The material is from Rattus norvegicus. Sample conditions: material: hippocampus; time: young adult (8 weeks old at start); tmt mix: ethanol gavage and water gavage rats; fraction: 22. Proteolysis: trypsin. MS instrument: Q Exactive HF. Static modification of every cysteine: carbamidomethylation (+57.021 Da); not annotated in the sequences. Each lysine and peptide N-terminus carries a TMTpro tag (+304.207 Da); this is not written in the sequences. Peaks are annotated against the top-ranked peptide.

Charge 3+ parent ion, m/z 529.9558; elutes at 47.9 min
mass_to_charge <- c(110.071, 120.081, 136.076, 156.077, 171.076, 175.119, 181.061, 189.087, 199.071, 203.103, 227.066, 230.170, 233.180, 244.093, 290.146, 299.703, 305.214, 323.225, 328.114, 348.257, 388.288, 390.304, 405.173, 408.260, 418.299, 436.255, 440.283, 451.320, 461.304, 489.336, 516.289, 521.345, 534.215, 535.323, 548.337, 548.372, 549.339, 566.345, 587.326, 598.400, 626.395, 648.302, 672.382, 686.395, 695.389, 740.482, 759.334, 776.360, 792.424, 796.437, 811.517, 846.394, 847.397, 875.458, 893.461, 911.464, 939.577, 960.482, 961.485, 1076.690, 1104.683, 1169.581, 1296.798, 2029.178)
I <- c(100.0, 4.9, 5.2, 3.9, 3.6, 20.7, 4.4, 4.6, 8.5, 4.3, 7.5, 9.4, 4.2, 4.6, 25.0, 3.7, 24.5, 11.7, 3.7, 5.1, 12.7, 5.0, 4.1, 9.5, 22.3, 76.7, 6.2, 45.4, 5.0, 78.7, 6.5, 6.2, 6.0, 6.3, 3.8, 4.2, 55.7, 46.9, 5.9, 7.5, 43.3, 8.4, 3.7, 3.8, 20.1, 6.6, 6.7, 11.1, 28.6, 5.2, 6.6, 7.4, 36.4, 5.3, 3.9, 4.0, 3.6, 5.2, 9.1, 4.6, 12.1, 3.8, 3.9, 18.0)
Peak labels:
- y1, 451.320
- y2, 566.345
- y3, 695.389
- y4, 796.437
- y5, 911.464
- b1, 436.255
- b2, 549.339
- b4, 792.424
- y2-H2O, 548.337
- b5-H2O, 875.458
- a1, 408.260
- a2, 521.345
- cleaved tag, 305.214
Peptide candidates:
  MLQDTEDK: 0.99
Modified residues: only the fixed ones; Calculated mass: 1586.8471 Da; Error: -1.0 ppm; Intensity explained: 35%; Bond coverage: 7 of 7; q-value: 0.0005; Observed mass: 1586.846 Da; Residues the ladder does not order: none